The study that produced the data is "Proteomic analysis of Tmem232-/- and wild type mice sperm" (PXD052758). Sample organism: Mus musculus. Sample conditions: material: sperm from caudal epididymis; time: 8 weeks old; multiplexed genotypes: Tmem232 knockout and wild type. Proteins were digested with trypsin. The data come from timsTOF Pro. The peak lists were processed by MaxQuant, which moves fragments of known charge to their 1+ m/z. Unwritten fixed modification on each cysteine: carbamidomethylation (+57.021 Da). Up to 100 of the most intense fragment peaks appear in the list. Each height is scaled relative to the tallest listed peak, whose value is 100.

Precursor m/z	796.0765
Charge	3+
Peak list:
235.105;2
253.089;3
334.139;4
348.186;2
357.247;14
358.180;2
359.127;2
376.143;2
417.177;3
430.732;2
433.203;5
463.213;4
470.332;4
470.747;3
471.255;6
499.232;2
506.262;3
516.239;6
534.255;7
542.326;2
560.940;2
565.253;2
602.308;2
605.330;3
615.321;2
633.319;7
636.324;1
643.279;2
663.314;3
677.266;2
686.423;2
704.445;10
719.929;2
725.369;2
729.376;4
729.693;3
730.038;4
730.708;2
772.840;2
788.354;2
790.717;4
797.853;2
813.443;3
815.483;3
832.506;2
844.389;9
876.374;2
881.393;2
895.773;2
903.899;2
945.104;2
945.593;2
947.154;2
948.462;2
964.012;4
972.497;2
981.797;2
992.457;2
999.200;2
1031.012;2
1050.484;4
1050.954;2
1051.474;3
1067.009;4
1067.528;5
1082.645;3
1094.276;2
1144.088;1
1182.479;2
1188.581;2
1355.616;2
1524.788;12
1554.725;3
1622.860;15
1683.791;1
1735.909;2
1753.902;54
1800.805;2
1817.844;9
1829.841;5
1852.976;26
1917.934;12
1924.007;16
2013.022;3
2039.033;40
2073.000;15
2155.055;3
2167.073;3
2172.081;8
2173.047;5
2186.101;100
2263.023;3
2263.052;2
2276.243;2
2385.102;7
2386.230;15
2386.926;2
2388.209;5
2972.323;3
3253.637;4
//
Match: TVFDAVMVCSGHHIQPHLPLK (firm)
Modified residues: only the fixed ones
Elemental formula: C107H168N30O28S2
Theoretical neutral mass: 2385.2086 Da
Explained intensity: 59%
Bonds covered: 12 of 20
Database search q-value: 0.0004
Species: Mus musculus
Explained peaks: y3 (357.247), y4 (470.332), y6 (704.445), y7 (832.506), y8 (945.593), y9 (1082.645), y14 (1622.860), y15 (1753.902), y16 (1852.976), y17 (1924.007), y18 (2039.033), y19 (2186.101), y19^3 (729.376), b3 (348.186), b4 (463.213), b5 (534.255), b6 (633.319), b14 (1554.725), y7-17 (815.483), y15-18 (1735.909), b5-18 (516.239), b6-18 (615.321), a5 (506.262), a6 (605.330), parent (2386.230), int(FDA) (334.139)